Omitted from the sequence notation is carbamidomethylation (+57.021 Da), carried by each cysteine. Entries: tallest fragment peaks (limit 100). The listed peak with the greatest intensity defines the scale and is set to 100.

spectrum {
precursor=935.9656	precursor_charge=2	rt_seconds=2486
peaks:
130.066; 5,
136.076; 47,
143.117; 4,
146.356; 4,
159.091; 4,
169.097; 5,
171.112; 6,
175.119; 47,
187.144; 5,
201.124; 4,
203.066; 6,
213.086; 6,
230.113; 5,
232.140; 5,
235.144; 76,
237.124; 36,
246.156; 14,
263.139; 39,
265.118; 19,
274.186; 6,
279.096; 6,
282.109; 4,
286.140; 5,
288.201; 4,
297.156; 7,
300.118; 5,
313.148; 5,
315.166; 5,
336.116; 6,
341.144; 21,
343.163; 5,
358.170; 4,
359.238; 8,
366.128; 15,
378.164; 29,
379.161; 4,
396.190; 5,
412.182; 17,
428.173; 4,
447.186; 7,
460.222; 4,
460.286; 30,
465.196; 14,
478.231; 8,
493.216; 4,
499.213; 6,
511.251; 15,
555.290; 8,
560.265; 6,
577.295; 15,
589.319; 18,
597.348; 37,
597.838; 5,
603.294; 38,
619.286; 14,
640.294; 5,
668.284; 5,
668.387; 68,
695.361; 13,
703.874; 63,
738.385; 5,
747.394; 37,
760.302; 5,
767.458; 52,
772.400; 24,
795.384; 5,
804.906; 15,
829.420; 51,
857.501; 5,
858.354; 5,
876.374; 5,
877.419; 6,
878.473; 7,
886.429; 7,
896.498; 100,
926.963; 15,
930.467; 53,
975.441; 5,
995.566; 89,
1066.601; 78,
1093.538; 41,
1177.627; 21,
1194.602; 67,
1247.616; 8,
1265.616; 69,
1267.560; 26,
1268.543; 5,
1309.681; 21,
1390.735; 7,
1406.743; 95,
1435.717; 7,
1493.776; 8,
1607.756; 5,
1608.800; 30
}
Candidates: {"VYDSPDQAVEVAHTALR": 0.99}
Modified residues: none
Formula: C81H127N23O28
Theoretical neutral mass: 1869.9221 Da
Error: -2.9 ppm
Matched intensity: 65%
Protein match: Adenosine deaminase (Adenosine aminohydrolase) (FRAAL6786, Q0RAY1)
Location: 112-128
Stretches of unproven order: none
Fragment ions: y8 896.498, y13 1406.743, y9 995.566, y10 1066.601, a2 235.144, y6 668.387, y13^2 703.874, y7 767.458, imm(Y) 136.076, y1 175.119, b2 263.139, y14^2 747.394, y5 597.348, y15 1608.800, y4 460.286, b3 378.164, y12 1309.681, int PDQ 341.144, y11-NH3 1177.627, y11-NH3^2 589.319, int PDQA 412.182, p-H2O^2 926.963, y15^2 804.906, int YDS 366.128, int PDQAV 511.251, b4 465.196, y13-NH3^2 695.361, y3 359.238, y14 1493.776, y8-H2O 878.473, b4-H2O 447.186, y16^2 886.429, int PD 213.086, int AV 171.112, int DS 203.066, y16-H2O^2 877.419, int YD 279.096, int DSP 300.118, b9 975.441, b8 876.374, y11^2 597.838, int PDQAVE 640.294, y14-H2O^2 738.385, b8-H2O 858.354, int AV-CO 143.117, y2 288.201, int DSP-H2O 282.109
Probable second peptide in the scan: VYGDGIATYTGPASAAEAR (2+, m/z 935.45): y2 246.156, y8 772.400, y9 829.420, y10 930.467, y13 1265.616, y15 1435.717

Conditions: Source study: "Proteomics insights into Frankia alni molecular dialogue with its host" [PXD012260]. The sample under study is from Frankia alni ACN14a. The sample: strain: ACN14a. Proteins were digested with trypsin. Run on Q Exactive.